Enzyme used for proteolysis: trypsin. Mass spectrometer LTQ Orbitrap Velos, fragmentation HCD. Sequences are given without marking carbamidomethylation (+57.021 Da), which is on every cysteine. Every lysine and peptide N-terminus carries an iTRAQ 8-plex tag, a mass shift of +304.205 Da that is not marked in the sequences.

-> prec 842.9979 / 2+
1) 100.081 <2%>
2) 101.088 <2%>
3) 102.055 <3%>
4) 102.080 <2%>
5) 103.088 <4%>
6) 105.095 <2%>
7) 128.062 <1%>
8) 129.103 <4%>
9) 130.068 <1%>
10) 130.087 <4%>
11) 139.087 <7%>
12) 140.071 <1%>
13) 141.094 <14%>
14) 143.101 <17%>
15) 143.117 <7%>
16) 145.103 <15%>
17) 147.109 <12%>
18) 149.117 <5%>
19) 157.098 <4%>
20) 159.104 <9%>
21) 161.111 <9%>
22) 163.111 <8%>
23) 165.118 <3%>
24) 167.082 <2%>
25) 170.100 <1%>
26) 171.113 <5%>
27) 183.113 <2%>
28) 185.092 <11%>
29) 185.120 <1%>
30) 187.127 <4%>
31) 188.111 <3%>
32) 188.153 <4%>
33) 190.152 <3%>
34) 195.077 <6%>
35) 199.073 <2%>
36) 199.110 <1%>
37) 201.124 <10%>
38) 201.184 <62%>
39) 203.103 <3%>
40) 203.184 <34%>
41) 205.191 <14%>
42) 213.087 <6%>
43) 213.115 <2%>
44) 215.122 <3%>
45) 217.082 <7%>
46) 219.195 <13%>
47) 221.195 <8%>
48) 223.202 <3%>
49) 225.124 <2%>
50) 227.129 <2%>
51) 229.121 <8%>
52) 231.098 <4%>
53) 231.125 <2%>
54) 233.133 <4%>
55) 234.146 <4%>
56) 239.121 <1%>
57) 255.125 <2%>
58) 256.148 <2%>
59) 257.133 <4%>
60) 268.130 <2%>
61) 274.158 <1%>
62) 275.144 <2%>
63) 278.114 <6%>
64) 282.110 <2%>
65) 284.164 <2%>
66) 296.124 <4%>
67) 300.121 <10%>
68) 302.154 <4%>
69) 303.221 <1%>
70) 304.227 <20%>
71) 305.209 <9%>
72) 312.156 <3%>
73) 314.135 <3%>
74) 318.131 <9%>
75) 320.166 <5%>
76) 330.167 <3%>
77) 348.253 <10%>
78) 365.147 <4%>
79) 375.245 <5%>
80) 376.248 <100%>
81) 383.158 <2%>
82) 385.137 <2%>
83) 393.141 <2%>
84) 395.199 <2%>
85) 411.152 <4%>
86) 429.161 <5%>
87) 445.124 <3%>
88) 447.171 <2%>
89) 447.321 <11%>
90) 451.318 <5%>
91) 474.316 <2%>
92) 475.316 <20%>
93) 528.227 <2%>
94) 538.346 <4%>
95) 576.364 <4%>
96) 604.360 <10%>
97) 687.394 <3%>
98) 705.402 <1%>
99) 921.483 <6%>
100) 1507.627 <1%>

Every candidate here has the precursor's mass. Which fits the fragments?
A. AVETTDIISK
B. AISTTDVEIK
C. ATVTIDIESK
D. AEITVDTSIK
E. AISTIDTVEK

The answer is A, AVETTDIISK. Matched fragment ions of the b and y series: 7 for A, 3 for B, 4 for C, 2 for D and 3 for E.

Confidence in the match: high
Peak labels: 102.06 (imm E) | 300.12 (internal TTD-H2O) | 305.21 (intact tag) | 312.16 (internal VET-H2O) | 318.13 (internal TTD) | 330.17 (internal VET) | 348.25 (a1) | 376.25 (b1) | 447.17 (internal ETTD) | 447.32 (a2) | 451.32 (y1) | 475.32 (b2) | 538.35 (y2) | 576.36 (a3) | 604.36 (b3) | 687.39 (b4-H2O) | 705.40 (b4) | 921.48 (b6)